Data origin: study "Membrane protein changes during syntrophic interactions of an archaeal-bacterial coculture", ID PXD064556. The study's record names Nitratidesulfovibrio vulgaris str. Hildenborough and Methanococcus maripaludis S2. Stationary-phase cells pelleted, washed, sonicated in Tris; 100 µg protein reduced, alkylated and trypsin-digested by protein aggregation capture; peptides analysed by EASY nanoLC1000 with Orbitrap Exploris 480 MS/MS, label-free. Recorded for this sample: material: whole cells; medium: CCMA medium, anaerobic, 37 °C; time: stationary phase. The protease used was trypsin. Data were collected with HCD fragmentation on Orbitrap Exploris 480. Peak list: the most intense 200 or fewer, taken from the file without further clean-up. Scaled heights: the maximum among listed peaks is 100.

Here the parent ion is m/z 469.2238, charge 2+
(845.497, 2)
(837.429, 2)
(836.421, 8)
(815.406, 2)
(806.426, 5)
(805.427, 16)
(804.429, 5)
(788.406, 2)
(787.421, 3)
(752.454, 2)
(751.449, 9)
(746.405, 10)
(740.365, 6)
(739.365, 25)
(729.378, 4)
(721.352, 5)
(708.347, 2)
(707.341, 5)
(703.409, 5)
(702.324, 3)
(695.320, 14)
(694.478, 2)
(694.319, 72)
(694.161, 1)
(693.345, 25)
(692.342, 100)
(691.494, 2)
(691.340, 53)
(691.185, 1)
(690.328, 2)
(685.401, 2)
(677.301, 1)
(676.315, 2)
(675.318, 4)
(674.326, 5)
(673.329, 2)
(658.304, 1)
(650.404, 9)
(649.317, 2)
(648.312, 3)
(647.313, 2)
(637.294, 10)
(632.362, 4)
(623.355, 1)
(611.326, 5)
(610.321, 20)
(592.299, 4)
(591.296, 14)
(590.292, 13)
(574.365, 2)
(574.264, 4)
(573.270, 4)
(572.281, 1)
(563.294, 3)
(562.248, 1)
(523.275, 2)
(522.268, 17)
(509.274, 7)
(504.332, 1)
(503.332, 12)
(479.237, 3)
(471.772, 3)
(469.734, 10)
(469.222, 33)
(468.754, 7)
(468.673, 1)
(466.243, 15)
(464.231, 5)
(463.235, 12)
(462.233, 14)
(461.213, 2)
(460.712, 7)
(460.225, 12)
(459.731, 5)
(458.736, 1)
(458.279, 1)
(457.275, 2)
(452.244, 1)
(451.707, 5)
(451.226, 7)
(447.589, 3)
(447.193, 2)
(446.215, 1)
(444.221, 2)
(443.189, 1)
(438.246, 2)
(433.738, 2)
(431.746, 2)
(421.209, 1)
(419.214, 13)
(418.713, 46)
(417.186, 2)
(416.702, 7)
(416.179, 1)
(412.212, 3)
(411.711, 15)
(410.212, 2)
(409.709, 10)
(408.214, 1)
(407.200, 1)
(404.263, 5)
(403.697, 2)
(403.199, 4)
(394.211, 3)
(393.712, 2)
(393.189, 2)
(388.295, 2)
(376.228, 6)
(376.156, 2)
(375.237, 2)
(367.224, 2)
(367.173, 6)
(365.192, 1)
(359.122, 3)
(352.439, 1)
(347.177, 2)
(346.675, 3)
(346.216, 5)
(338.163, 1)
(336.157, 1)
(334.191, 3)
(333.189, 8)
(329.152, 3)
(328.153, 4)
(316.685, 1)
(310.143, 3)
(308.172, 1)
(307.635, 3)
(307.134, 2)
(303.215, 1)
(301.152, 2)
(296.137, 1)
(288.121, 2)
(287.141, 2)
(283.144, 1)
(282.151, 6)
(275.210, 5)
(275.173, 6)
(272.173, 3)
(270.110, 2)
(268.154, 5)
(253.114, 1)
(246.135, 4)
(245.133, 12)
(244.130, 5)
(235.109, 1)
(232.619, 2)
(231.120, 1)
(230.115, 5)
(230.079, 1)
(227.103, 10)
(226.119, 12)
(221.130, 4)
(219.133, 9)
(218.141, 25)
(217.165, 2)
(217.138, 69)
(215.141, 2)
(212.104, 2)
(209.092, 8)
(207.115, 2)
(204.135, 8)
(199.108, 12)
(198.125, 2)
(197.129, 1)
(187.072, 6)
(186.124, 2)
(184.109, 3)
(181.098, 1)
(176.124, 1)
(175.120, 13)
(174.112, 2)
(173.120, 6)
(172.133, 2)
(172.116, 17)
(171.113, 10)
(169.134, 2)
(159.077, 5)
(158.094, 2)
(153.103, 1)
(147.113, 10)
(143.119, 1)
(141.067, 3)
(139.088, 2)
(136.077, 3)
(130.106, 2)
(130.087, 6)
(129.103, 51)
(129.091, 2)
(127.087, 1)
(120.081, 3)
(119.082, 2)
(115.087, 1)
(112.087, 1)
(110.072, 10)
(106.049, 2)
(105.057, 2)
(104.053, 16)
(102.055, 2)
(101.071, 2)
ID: DKGDAFER
Probability: 99%
Other contenders: n/a
Elemental formula: C39H60N12O15 | Calculated mass: 936.4301 Da | Precursor mass error: +3.1 ppm | Share of listed intensity explained: 18% | Backbone bonds with an ion: 5 of 7 | Protein: Adenine specific DNA methyltransferase, putative (DVU_2175, Q72A22) | Location: 17-24 | Species: Nitratidesulfovibrio vulgaris | Order not fixed by the main ion series: A5-E7
Peak identities:
ion	m/z
immonium E	102.055
immonium R-NH3	112.087
immonium F	120.081
y1-NH3	158.094
y1	175.120
y1 isotope	176.124
b2-H2O	226.119
b2-NH3	227.103
b5-H2O++	235.109
b2	244.130
b3-H2O	283.144
b3	301.152
y5-H2O++	310.143
y7-NH3++	403.199
y7-NH3++ isotope	403.697
y7++	411.711
y7++ isotope	412.212
b4	416.179
precursor-NH3++	460.712
precursor-NH3++ isotope	461.213
precursor++	469.222
y4	522.268
y4 isotope	523.275
y5	637.294
y6	694.319
y6 isotope	695.320
Looks chimeric with: TGHAVPVNDEIKK (3+, m/z 469.93): y1 147.113, b2 159.077, y2 275.210, b3 296.137, b4 367.173, y3 388.295, b5 466.243, b6 563.294, y5 632.362, y6 746.405